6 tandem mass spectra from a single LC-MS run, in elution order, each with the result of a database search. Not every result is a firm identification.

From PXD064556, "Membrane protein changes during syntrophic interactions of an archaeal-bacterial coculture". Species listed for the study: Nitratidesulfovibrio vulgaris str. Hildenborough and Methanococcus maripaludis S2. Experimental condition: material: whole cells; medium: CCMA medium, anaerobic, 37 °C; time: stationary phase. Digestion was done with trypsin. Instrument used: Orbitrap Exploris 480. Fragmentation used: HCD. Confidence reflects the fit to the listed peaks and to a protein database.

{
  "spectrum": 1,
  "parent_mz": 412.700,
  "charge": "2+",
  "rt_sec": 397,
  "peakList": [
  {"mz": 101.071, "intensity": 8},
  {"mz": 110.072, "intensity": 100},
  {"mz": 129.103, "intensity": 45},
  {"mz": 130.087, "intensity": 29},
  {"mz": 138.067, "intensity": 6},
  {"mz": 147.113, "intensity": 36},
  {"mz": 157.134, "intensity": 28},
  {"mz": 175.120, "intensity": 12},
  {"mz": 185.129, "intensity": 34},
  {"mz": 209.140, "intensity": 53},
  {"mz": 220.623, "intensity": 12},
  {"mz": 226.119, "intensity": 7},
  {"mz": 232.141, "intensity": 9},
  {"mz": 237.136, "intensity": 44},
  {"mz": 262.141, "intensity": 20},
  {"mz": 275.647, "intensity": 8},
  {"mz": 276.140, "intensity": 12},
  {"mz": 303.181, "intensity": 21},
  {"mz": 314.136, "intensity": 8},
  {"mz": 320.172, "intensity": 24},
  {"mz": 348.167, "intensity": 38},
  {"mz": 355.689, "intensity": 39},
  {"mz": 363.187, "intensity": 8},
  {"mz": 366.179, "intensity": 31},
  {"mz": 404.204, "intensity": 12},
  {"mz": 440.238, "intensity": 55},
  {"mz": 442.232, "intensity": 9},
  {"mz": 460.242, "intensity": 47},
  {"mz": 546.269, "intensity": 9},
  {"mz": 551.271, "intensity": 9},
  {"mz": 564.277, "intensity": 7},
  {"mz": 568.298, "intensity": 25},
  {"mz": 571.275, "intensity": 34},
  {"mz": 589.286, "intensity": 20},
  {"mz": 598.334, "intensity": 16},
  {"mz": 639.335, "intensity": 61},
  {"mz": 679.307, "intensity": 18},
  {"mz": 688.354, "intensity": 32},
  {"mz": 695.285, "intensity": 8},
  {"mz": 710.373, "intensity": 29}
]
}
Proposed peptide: no confident match
A peptide near this m/z would explain some peaks: HVEPTDK (2+, m/z 413.21): y(1) at 147.113, b(2) at 237.136, y(2) at 262.141, y(3) at 363.187, b(3) at 366.179, y(4) at 460.242, b(5) at 564.277, y(5) at 589.286, b(6) at 679.307, y(6) at 688.354

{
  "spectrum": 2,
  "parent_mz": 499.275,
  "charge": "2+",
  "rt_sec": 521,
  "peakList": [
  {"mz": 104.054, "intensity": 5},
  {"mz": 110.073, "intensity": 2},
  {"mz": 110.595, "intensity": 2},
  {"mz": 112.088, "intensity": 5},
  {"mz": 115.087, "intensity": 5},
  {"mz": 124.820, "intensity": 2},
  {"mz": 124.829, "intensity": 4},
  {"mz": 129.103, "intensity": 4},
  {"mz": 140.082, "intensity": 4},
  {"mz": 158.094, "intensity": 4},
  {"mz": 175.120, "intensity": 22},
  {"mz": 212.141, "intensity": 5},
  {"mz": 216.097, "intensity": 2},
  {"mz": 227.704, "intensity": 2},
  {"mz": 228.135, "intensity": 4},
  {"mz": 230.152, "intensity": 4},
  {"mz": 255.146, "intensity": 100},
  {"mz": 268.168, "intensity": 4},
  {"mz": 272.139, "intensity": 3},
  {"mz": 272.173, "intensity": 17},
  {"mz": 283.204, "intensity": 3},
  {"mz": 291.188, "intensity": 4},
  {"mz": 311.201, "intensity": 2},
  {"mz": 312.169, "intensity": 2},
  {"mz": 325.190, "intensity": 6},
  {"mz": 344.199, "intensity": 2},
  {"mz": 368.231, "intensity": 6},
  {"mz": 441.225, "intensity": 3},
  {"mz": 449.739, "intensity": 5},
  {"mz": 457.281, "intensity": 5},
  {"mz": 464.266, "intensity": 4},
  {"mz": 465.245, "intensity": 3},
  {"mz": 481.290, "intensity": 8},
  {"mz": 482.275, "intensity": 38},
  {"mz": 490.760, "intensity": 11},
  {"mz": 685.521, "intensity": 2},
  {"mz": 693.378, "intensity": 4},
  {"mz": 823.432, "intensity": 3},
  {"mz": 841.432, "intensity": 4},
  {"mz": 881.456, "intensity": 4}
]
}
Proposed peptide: no confident match

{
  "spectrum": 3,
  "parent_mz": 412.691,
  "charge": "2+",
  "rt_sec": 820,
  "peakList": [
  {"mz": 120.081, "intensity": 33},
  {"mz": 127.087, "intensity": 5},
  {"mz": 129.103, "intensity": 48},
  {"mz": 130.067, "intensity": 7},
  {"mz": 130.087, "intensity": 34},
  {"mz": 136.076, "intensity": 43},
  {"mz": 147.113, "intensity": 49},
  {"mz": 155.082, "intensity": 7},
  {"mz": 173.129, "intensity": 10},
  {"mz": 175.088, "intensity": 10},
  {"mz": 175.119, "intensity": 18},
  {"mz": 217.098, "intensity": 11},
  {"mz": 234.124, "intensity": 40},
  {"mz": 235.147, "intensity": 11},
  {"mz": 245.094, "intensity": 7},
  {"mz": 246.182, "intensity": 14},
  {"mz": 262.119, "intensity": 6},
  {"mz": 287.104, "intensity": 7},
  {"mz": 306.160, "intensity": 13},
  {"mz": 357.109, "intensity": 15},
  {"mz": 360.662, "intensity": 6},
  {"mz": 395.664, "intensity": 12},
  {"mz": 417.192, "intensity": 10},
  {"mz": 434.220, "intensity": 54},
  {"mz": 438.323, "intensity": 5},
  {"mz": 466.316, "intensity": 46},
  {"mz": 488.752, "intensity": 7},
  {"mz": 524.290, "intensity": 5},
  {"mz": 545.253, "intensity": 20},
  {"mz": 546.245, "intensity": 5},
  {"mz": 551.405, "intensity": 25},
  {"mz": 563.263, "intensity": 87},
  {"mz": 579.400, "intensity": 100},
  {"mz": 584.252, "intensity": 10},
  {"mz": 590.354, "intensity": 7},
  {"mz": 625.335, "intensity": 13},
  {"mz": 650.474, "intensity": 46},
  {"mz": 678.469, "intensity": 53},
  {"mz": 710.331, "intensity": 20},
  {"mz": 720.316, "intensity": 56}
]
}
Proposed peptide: unknown

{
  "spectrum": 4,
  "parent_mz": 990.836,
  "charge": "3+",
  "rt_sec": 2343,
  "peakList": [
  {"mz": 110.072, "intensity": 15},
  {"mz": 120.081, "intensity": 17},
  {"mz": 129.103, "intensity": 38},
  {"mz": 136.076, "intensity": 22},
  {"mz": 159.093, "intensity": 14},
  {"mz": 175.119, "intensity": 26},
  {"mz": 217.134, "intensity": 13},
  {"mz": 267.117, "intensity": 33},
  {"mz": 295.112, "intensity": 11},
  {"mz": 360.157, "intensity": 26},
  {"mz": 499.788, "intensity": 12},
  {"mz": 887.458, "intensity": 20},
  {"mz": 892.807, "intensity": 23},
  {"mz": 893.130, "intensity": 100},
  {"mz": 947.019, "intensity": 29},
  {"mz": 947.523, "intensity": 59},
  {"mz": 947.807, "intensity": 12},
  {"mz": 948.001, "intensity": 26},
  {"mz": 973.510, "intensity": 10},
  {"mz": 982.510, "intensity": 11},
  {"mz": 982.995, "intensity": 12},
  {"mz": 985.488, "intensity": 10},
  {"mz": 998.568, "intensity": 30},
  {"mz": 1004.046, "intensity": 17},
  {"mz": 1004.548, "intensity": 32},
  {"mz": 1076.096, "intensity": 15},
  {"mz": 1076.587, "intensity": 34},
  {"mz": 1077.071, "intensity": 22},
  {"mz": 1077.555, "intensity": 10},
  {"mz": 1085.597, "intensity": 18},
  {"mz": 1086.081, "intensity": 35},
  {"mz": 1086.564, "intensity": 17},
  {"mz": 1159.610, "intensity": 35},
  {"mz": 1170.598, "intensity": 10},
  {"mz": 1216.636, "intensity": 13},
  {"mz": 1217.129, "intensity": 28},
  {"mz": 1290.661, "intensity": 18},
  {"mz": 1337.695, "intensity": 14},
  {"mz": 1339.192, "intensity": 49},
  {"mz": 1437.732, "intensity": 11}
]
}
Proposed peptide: no peptide assigned

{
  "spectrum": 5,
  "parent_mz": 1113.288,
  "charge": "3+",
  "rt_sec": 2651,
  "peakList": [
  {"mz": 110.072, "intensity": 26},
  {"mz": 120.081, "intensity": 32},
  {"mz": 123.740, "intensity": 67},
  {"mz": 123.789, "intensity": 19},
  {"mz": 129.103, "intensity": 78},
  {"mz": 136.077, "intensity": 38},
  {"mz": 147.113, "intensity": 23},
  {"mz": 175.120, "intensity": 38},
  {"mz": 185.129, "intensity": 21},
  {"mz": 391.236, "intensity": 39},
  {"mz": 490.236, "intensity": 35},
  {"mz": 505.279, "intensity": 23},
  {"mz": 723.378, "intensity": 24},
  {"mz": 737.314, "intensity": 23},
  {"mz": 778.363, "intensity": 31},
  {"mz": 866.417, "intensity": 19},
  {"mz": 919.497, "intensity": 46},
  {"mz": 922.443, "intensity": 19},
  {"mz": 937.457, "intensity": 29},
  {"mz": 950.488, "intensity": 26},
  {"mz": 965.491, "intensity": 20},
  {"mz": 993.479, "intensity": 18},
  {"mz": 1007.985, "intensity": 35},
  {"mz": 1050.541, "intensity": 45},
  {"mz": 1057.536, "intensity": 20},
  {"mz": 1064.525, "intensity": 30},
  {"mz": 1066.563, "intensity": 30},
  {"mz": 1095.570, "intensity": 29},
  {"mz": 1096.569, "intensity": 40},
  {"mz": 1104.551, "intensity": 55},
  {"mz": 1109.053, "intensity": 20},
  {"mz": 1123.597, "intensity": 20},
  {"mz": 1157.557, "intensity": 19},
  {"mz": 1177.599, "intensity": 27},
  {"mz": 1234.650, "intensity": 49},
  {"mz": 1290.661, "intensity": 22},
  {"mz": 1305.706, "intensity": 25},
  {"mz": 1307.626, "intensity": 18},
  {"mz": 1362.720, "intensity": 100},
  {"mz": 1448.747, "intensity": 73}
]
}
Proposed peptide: unknown
A peptide near this m/z would explain some peaks: LVDYMDKGAAIIATEMNPFK (2+, m/z 1114.07): y(1) at 147.113, y(3) at 391.236, y(4) at 505.279, b(6) at 737.314, b(11) at 1177.599, y(11) at 1234.650

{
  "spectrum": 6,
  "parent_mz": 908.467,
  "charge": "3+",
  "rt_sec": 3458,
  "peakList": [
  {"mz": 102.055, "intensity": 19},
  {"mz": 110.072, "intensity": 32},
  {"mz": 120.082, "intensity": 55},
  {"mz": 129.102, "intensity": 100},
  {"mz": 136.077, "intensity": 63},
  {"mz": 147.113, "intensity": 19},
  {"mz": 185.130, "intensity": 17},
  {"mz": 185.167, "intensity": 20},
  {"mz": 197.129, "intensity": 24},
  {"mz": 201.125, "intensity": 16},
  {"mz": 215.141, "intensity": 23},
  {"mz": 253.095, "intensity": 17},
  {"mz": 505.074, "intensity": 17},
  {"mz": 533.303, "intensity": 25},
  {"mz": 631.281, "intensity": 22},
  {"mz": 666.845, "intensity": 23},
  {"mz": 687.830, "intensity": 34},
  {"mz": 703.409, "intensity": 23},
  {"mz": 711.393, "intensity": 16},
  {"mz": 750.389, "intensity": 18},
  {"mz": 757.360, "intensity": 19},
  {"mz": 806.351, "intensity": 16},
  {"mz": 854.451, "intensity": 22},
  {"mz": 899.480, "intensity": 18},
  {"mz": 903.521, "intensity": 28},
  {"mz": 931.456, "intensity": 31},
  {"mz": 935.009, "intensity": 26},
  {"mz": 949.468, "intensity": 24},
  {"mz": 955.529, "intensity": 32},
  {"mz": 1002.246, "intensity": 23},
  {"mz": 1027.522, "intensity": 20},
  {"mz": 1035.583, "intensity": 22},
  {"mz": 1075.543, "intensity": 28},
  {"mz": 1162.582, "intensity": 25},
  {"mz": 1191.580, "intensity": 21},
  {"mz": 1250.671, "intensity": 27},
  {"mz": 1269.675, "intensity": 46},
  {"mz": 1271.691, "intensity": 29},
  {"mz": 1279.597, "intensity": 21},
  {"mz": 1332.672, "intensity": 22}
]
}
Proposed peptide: unidentified